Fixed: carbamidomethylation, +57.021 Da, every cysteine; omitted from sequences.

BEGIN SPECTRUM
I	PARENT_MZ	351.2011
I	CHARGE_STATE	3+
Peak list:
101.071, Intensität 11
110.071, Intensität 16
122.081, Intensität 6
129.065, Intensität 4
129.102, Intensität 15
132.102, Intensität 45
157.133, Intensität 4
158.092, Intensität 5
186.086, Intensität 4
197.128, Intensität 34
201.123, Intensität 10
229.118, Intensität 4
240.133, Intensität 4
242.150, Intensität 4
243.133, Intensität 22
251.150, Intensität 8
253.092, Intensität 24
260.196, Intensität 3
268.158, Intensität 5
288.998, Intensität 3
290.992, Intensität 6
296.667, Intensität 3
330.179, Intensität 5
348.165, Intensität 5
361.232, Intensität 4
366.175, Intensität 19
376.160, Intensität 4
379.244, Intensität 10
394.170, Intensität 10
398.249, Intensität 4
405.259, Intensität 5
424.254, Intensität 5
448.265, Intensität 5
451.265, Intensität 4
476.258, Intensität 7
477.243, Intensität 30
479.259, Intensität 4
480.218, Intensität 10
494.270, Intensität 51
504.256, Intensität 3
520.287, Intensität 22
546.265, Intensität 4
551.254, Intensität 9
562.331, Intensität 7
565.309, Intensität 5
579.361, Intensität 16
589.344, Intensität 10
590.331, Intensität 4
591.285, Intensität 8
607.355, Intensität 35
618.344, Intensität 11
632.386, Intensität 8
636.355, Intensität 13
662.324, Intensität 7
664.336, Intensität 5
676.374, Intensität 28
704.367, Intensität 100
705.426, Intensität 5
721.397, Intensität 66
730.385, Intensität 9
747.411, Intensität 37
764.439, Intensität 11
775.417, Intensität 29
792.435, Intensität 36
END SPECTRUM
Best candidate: KLHDINAQL
Assignment confidence: 0.99
Calculated mass: 1050.5822 Da
Intensity explained: 62%
Backbone bonds with an ion: 6 of 8
Protein: AP-1 complex subunit beta-1 (AP1B1, Q10567)
Location: 147-155
Observed mass: 1050.581 Da
Order not fixed by the main ion series: K1-H3
What each peak is:
704.37  b6-17
721.40  b6
494.27  b4
132.10  y1
792.44  b7
607.36  b5
477.24  b4-17
253.09  internal-HD
243.13  y2-17
366.18  internal-LHD
110.07  imm. H
579.36  a5
101.07  imm. Q
764.44  a7
480.22  internal-HDIN
589.34  b5-18
201.12  internal-DI-28
379.24  b3
251.15  internal-LH
476.26  b4-18
158.09  internal-NA-28
186.09  internal-NA
361.23  b3-18
229.12  internal-DI
590.33  b5-17
242.15  y2-18
479.26  internal-LHDI

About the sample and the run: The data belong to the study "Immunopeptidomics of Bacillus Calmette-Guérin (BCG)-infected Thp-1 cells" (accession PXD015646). Conditions of this sample: organism: Homo sapiens infected with Mycobacterium bovis BCG; strain: THP-1; material: macrophage-like cells (PMA-differentiated); treatment: infection with BCG-GFP; extract: HLA class I-bound peptides (W6/32 immunoprecipitation); fraction: pooled odd HPLC fractions. The peptides went into the measurement without being digested by a protease. The measurements were made on Orbitrap Fusion Lumos.